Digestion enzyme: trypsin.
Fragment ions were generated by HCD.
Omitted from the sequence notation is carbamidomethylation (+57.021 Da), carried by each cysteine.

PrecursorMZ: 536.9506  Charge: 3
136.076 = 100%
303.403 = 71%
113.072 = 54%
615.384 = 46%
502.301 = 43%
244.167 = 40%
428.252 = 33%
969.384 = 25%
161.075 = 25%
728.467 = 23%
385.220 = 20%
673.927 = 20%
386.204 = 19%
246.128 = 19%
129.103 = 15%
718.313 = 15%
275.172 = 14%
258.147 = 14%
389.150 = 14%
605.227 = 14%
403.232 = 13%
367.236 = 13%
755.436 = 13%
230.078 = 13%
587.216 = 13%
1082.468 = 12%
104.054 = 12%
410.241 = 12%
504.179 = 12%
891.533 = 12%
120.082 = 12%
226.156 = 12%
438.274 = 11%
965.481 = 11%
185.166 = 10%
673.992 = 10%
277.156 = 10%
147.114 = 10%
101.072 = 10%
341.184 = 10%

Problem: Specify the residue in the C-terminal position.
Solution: It is lysine (K).

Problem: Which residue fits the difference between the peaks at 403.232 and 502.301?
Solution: Taking the difference yields 99.069, in agreement with valine (V), residue mass 99.068.

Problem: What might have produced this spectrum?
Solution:
1. CLDDTLYLLVQQK - 0.99

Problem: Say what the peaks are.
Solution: 101.07 -> imm(Q), 129.10 -> y1-H2O, 136.08 -> imm(Y), 147.11 -> y1, 246.13 -> a2, 258.15 -> y2-NH3, 275.17 -> y2, 277.16 -> int(LY), 385.22 -> y3-H2O, 386.20 -> y3-NH3, 389.15 -> b3, 403.23 -> y3, 502.30 -> y4, 504.18 -> b4, 587.22 -> b5-H2O, 605.23 -> b5, 615.38 -> y5, 718.31 -> b6, 728.47 -> y6, 891.53 -> y7

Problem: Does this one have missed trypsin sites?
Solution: Zero missed sites.

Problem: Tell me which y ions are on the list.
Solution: y1, y2, y3, y4, y5, y6 and y7.

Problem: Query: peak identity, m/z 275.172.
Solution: The signal at m/z 275.172 is annotated y2: the last 2 residues (QK), charge 1+.